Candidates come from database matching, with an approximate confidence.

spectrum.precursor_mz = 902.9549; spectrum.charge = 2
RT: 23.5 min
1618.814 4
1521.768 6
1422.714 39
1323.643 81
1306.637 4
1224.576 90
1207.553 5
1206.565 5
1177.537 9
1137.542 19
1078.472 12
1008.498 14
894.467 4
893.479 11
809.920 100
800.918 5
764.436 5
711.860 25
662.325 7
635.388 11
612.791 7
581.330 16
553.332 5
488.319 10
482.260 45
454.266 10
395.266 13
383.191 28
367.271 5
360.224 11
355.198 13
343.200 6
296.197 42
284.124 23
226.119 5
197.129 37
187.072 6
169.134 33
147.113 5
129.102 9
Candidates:
  GEPVVVSEDEEFKNVK [secure]
PTMs: none | Formula: C79H125N19O29 | Calculated mass: 1803.8891 Da | Mass error: +3.4 ppm | Bonds covered: 13 of 15 | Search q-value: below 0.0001 | Protein match: acetyl-CoA C-acetyltransferase (Celly_2417, F0RHG8) | Protein positions: 208-223 | Taxon: Cellulophaga lytica
Ion assignments:
129.102  y1-H2O
147.113  y1
169.134  int PV-CO
187.072  b2
197.129  int PV
284.124  b3
296.197  int PVV
343.200  y3-NH3
355.198  a4
360.224  y3
383.191  b4
395.266  int PVVV
454.266  a5
482.260  b5
488.319  y4
553.332  a6
581.330  b6
612.791  y10²⁺
635.388  y5
662.325  y11²⁺
711.860  y12²⁺
764.436  y6
800.918  y14-H2O²⁺
809.920  y14²⁺
893.479  y7
1008.498  y8
1137.542  y9
1206.565  y10-H2O
1207.553  y10-NH3
1224.576  y10
1323.643  y11
1422.714  y12
1521.768  y13

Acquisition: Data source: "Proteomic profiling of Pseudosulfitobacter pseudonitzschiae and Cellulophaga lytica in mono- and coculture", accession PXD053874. Species listed for the study: Cellulophaga lytica and Pseudosulfitobacter pseudonitzschiae. The sample: material: cells from agar colonies; medium: RMAR agar (1.2% agar). Protein cleavage by trypsin. For these measurements the instrument was Orbitrap Exploris 480 and fragmentation was done by HCD.